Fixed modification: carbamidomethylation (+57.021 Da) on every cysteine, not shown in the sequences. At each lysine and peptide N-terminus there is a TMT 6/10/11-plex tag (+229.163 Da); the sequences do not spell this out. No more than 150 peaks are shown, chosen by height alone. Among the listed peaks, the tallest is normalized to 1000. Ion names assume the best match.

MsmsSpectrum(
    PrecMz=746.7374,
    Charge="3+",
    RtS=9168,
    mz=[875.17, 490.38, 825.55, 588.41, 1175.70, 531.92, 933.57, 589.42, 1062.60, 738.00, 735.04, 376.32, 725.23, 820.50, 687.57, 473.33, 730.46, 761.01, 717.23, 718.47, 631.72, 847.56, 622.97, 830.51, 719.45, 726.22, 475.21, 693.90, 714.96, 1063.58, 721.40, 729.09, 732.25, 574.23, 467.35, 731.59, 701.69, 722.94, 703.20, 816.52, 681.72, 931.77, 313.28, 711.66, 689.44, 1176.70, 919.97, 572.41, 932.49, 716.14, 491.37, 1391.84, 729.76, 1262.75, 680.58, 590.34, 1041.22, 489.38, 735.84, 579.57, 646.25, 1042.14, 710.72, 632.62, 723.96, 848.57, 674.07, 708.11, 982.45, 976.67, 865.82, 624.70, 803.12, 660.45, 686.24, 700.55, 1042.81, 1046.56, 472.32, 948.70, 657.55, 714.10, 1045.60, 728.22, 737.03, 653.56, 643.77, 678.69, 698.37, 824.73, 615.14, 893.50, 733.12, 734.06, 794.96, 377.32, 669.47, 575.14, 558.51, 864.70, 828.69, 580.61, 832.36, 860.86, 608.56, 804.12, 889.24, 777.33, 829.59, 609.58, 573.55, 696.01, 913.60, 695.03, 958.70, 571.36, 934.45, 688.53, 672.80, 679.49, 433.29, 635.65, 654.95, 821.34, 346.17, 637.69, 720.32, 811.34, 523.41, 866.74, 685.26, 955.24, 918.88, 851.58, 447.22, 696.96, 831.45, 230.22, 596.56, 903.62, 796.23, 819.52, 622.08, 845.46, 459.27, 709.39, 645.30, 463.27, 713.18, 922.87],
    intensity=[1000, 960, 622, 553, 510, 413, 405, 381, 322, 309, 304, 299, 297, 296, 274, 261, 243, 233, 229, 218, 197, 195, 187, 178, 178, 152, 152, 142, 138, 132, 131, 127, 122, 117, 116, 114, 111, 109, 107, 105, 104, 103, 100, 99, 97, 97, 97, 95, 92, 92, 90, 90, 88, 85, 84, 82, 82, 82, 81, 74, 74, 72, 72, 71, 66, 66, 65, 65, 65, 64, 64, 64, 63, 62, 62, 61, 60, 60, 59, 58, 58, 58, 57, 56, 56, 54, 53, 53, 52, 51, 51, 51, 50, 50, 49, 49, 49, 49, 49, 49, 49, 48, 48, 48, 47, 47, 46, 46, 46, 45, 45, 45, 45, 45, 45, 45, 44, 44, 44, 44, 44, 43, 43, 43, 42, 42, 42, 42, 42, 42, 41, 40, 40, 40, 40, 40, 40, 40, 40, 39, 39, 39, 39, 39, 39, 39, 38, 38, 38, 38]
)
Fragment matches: 376.32 (y(1)), 472.32 (y(2)-H2O), 473.33 (y(2)-NH3), 490.38 (y(2)), 491.37 (y(2) M+1), 531.92 (b(8)++), 572.41 (y(3)-NH3), 573.55 (y(3)-NH3 M+1), 588.41 (b(9)++), 622.97 (b(10)-H2O++), 687.57 (b(11)-H2O++), 718.47 (y(4)), 721.40 (b(5)), 761.01 (b(12)++), 820.50 (b(6)), 821.34 (b(6) M+1), 825.55 (b(13)++), 830.51 (y(5)-NH3), 831.45 (y(5)-NH3 M+1), 847.56 (y(5)), 848.57 (y(5) M+1), 875.17 (b(14)++), 931.77 (y(15)++), 933.57 (b(7)), 934.45 (b(7) M+1), 1045.60 (y(7)-H2O), 1046.56 (y(7)-NH3), 1062.60 (b(8)), 1063.58 (y(7)), 1175.70 (b(9)), 1262.75 (b(10)), 1391.84 (b(11))
Best candidate: M(+15.99)GSSLVIEISEEEVNK (99%)
Chemical formula: C90[13C]8H166N20[15N]2O34S; Monoisotopic mass: 2237.1867 Da; Taxon: Homo sapiens; Observed mass: 2237.190 Da

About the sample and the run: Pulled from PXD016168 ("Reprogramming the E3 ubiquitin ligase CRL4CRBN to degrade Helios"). Species of origin: Homo sapiens. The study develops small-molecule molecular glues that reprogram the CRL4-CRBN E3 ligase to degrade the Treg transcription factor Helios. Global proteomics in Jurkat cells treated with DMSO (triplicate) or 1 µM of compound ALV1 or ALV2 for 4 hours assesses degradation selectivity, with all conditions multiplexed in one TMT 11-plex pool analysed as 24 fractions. Recorded for this sample: run type: fraction series; strain: Jurkat; material: cells; health: T-cell acute lymphoblastic leukemia cell line; time: 4 hours; tmt channels: vehicle (DMSO) x3, ALV1 1 µM, ALV2 1 µM; fraction: 23. The digesting enzyme was trypsin. Measured on Orbitrap Fusion Lumos (CID). Expect fragment mass errors of up to 0.5 m/z.